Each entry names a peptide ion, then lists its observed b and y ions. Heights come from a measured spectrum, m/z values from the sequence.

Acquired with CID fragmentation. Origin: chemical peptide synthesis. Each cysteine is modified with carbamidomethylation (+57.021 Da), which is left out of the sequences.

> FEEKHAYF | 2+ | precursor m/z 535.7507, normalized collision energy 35
166.086	40	y(1)
277.118	210	b(2)
329.150	170	y(2)
371.680	70	b(6)++
397.695	40	y(6)++
400.187	10	y(3)
406.161	50	b(3)
453.211	999	b(7)++
462.217	110	y(7)++
665.341	80	y(5)
671.315	20	b(5)
742.352	260	b(6)
794.383	290	y(6)
905.415	110	b(7)
923.426	40	y(7)

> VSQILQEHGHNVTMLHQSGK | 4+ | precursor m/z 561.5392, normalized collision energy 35
187.108	30	b(2)
315.166	20	b(3)
400.708	10	y(7)++
419.225	10	y(4)
428.250	30	b(4)
451.232	10	y(8)++
482.574	10	y(13)+++
525.596	30	b(14)+++
541.334	20	b(5)
568.274	20	y(15)+++
605.969	529	y(16)+++
622.313	20	b(11)++
643.664	659	y(17)+++
654.828	20	y(12)++
669.368	20	y(6)
680.674	320	b(18)+++
699.681	20	b(19)+++
715.360	999	y(19)+++
723.357	30	y(13)++
787.891	30	b(14)++
800.408	20	y(7)
851.908	20	y(15)++
901.456	40	y(8)
908.450	40	y(16)++
964.992	20	y(17)++

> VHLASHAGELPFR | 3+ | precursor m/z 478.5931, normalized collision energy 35
237.135	230	b(2)
323.177	110	b(6)++
350.219	70	b(3)
358.696	80	b(7)++
387.206	30	b(8)++
395.216	20	y(7)++
419.240	110	y(3)
451.728	60	b(9)++
463.746	30	y(8)++
507.262	60	y(9)++
508.288	70	b(5)
532.324	70	y(4)
542.780	120	y(10)++
599.322	999	y(11)++
645.347	30	b(6)
661.367	30	y(5)
667.852	50	y(12)++
718.388	160	y(6)
789.425	90	y(7)

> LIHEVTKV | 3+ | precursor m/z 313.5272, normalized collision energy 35
118.086	20	y(1)
174.118	20	y(3)++
182.621	10	b(3)++
227.175	30	b(2)
246.181	20	y(2)
247.142	20	b(4)++
296.676	20	b(5)++
347.229	60	y(3)
356.703	190	y(6)++
364.234	60	b(3)
411.248	20	b(7)++
413.245	999	y(7)++
446.297	20	y(4)
575.340	30	y(5)

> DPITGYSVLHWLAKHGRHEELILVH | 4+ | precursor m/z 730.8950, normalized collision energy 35
326.171	50	b(3)
427.219	50	b(4)
447.246	17	y(11)+++
647.304	17	b(6)
659.031	50	y(16)+++
670.365	50	y(11)++
696.725	33	y(17)+++
758.759	83	y(19)+++
769.931	33	y(13)++
813.113	200	y(20)+++
814.089	50	b(21)+++
826.473	50	y(14)++
832.120	999	y(21)+++
851.784	50	b(22)+++
852.483	50	y(7)
859.954	50	b(15)++
889.478	67	b(23)+++
903.498	200	y(23)+++
919.513	33	y(15)++
988.042	33	y(16)++
1220.630	100	b(21)++
1277.172	17	b(22)++

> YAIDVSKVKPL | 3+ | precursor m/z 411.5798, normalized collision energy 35
229.155	70	y(2)
235.108	180	b(2)
336.226	20	y(6)++
357.250	20	y(3)
385.760	200	y(7)++
389.211	10	b(7)++
443.274	70	y(8)++
456.318	30	y(4)
463.219	30	b(4)
499.816	999	y(9)++
535.334	579	y(10)++
551.319	50	b(10)++
671.445	20	y(6)
770.513	20	y(7)

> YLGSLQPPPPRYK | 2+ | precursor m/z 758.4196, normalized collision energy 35
277.155	20	b(2)
334.176	10	b(3)
421.208	20	b(4)
427.748	20	y(7)++
466.277	20	y(3)
534.292	50	b(5)
563.330	30	y(4)
591.835	10	y(10)++
620.346	60	y(11)++
660.383	60	y(5)
662.351	160	b(6)
676.888	40	y(12)++
685.367	20	b(12)++
854.488	999	y(7)
856.456	30	b(8)
953.509	10	b(9)
982.547	100	y(8)
1095.631	20	y(9)
1206.663	10	b(11)
1239.684	20	y(11)